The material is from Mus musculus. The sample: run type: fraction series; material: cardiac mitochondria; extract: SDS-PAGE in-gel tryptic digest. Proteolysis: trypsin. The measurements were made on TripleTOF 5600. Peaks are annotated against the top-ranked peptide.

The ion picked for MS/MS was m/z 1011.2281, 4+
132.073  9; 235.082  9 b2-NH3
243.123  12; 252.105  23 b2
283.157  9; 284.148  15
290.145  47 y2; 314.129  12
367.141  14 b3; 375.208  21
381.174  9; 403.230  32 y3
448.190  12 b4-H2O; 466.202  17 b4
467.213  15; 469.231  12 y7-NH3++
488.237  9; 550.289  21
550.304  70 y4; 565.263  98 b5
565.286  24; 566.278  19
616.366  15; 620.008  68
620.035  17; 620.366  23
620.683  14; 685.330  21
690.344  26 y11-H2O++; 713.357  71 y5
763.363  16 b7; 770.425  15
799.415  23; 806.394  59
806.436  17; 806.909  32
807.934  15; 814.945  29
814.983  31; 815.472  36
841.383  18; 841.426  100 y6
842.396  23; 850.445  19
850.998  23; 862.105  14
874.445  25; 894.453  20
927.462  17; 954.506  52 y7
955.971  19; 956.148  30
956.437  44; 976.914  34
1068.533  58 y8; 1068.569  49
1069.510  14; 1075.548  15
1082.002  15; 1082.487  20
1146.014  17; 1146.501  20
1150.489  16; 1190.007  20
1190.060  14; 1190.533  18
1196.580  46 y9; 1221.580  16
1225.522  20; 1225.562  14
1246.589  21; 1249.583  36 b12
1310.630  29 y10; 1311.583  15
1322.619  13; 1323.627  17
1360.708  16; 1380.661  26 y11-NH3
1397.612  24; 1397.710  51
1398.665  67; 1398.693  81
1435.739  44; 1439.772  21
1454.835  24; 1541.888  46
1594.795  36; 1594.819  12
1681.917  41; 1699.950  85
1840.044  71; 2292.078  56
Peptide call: HNDVVPTMAQGVLEYKDTYGDDPVSNQNIQYFLDR
P(correct): 0.90
Mods: none
Elemental formula: C177H265N47O60S
Calculated monoisotopic mass: 4040.8851 Da
Precursor error: -0.4 ppm
Bonds covered: 15 of 34
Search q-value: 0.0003
Species: Mus musculus
Neutral mass: 4040.883 Da
Order not shown by the fragments: H1-N2, P6-T7, M8-V12, L13-S25, D34-R35